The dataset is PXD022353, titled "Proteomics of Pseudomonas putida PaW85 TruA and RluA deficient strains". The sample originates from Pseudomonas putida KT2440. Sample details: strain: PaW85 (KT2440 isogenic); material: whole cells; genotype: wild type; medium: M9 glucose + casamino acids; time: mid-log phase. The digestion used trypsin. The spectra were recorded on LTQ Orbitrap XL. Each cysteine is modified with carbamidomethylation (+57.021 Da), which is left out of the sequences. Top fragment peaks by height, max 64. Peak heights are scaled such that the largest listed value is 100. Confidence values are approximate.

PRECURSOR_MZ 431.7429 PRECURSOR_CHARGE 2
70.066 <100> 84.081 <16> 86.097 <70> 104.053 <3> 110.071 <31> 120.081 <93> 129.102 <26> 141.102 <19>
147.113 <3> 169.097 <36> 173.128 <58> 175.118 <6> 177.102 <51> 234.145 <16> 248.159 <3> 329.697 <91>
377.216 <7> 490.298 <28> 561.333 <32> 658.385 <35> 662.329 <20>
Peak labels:
- imm(P), 70.066
- imm(F), 120.081
- y6(2+), 329.697
- imm(L/I), 86.097
- a2, 177.102
- PA internal, 169.097
- y6, 658.385
- y5, 561.333
- y4, 490.298
- PA-CO internal, 141.102
- y3, 377.216
- y1, 175.118
Hits:
1. GFPAITTR, 99%
Elemental formula: C39H63N11O11
Precursor error: +0.5 ppm
Bonds covered: 5 of 7
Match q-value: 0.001
Protein match: Thymidylate synthase (thyA, Q88CN9)
Precursor neutral mass: 861.471 Da
Residues whose order the peaks leave open: G1-F2